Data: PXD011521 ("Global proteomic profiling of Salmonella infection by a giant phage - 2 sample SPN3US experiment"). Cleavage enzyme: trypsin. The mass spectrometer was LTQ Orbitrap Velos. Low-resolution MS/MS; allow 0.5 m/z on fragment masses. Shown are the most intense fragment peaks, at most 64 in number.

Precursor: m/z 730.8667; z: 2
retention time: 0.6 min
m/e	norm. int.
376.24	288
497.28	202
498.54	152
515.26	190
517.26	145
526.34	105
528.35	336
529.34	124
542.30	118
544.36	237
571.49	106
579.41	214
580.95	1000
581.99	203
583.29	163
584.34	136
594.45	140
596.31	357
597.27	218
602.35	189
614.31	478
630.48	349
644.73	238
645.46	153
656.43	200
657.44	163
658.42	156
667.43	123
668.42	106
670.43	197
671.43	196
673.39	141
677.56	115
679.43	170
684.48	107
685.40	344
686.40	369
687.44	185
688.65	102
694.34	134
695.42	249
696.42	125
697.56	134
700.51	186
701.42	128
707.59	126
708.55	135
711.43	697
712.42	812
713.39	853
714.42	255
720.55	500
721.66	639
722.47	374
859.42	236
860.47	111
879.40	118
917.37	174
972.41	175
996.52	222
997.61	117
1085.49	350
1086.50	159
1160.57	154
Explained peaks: y3 +TQK at 376.24 | y5 +LI at 602.35 | y7 +EQ at 859.42 | y8 +H at 996.52 | y11++ +TYE at 695.42 | b8 at 972.41 | b9 +I at 1085.49 | prec-H2O++ at 721.66 | y7 M+1 at 860.47 | y8 M+1 at 997.61 | b9 M+1 at 1086.50
Plausible peptides:
- ATYEHEQLITQK: moderate
- ATYEHEQIITQK: very low
I/L variants: identical fragment masses.